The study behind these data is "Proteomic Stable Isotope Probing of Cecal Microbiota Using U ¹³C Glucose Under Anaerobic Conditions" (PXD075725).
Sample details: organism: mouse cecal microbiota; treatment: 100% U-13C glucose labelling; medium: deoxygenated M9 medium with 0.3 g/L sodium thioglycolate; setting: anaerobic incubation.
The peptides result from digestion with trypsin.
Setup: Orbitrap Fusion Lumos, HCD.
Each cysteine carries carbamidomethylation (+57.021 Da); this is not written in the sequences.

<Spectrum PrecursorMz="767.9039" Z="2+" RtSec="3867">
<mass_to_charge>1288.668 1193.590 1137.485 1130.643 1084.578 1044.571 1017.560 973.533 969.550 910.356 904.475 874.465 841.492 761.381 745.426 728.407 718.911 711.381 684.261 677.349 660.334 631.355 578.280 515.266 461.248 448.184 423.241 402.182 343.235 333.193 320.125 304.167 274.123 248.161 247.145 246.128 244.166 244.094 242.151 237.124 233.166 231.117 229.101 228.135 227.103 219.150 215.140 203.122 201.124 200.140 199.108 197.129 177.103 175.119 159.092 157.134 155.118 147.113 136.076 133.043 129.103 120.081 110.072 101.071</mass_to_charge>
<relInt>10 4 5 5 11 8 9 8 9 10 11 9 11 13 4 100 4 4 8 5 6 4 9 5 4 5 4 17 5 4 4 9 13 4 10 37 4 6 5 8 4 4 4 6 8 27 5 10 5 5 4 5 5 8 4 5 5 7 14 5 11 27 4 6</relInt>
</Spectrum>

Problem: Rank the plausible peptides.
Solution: FVGFDQIPGLASQR - 99%

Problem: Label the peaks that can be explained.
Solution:
728.41  y7
120.08  imm. F
219.15  a2
841.49  y8
1084.58  y10
1288.67  y12
247.15  b2
304.17  b3
969.55  y9
175.12  y1
101.07  imm. Q
242.15  internal GLA
448.18  internal GFDQ
461.25  y4
320.13  internal GFD
631.36  y6
711.38  y7-NH3